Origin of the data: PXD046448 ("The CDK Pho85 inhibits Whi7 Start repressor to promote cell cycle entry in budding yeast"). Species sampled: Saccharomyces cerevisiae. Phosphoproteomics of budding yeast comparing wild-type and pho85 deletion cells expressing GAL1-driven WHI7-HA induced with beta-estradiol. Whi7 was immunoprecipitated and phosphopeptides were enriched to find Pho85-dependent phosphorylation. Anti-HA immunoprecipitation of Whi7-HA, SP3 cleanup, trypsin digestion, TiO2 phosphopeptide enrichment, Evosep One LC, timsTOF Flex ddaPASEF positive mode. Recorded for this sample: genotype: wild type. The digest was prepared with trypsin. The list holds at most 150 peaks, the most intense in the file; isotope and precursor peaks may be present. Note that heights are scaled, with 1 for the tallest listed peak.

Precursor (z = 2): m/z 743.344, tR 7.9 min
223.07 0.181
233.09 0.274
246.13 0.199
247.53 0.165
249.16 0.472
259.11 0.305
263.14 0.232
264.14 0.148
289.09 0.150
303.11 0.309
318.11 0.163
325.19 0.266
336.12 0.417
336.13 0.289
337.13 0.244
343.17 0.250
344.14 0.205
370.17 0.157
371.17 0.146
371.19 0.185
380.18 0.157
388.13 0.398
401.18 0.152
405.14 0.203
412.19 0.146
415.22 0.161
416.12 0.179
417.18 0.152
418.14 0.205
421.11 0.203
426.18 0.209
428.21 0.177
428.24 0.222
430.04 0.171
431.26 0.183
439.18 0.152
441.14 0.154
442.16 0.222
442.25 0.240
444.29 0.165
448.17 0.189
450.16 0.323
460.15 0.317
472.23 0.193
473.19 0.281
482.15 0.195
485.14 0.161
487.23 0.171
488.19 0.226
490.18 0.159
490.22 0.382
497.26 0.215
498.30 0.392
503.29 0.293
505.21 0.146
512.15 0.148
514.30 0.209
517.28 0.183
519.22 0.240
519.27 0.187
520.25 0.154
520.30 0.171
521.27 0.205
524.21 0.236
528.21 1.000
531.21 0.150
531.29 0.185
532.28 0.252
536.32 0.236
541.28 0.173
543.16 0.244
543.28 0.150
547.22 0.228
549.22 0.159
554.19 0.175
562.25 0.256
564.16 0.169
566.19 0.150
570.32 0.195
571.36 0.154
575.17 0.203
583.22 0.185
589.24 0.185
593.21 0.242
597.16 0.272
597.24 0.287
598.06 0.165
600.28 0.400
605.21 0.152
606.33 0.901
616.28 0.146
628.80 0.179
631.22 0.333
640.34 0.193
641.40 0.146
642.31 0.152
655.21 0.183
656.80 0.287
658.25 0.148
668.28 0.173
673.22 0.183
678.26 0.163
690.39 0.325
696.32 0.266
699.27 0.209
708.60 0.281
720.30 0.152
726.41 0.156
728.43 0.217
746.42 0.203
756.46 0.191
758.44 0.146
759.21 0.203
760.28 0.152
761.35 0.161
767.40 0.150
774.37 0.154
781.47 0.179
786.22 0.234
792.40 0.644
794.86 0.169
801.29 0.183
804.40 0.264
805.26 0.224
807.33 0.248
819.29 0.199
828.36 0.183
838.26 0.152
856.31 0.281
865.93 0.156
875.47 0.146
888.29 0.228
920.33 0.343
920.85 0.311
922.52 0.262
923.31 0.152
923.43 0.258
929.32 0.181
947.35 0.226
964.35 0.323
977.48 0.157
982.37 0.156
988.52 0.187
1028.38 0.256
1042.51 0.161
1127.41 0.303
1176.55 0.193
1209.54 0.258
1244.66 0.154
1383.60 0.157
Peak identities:
606.33 → y5
792.40 → y7 +GE
923.43 → y8 +M
1127.41 → b10
774.37 → y7-H2O
Peptide call: LYGDNMGESC[Carbamidomethyl]LVK
Estimated probability: 0.90
Mods: carbamidomethylation on C10
Matched intensity: 7%
Protein: Regulatory protein SWI6 (SWI6, P09959)
Protein positions: 345-357
Neutral mass: 1484.673 Da
Residues the ladder does not order: L1-N5, G7-E8, S9-C10, L11-K13